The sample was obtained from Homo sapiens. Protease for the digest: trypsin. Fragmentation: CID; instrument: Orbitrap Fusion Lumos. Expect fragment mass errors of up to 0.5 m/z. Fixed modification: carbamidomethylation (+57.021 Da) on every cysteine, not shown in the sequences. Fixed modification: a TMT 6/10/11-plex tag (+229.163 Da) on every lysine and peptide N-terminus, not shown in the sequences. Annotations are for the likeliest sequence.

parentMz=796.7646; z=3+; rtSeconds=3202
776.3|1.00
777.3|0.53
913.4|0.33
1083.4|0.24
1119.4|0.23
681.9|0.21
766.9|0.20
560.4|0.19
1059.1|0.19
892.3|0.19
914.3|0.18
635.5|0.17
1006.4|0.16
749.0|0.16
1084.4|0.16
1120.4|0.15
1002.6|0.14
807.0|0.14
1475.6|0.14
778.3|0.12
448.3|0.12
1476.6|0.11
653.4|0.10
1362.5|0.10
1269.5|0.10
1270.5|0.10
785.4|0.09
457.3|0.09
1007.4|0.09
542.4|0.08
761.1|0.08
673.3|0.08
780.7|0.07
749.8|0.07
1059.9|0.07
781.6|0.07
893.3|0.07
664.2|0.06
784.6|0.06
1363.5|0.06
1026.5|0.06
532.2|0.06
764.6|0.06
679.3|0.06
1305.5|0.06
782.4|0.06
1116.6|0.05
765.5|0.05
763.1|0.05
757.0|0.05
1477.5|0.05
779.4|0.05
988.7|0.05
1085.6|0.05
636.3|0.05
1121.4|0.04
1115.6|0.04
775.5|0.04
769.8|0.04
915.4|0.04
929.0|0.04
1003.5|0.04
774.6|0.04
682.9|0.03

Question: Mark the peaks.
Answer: 532.2: y4; 679.3: y5 +F; 776.3: y6 +P; 913.4: y7 +H; 457.3: y7++; 1026.5: y8 +I; 1083.4: y9 +G; 542.4: y9++; 1269.5: y10 +W; 635.5: y10++; 749.0: y12++ +NL; 664.2: b4; 892.3: b6 +ID; 1006.4: b7 +N; 1119.4: b8 +L; 1305.5: b9 +W; 653.4: b9++; 1362.5: b10 +G; 681.9: b10++; 1475.6: b11 +I; 807.0: b12++ +H; 929.0: b14++ +PF; 1002.6: b15++ +F; 1059.1: b16++ +I; 893.3: b6 isotope; 914.3: y7 isotope; 1007.4: b7 isotope; 1084.4: y9 isotope; 1120.4: b8 isotope; 1270.5: y10 isotope; 1363.5: b10 isotope; 1476.6: b11 isotope

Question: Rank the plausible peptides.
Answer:
- EFTGIDNLWGIHPFFIPR, 0.99

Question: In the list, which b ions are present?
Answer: b4, b6, b7, b8, b9, b10, b11, b12, b14, b15 and b16.

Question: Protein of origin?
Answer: Midasin (MDN1, Q9NU22), residues 1696 to 1713.

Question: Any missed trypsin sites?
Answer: No.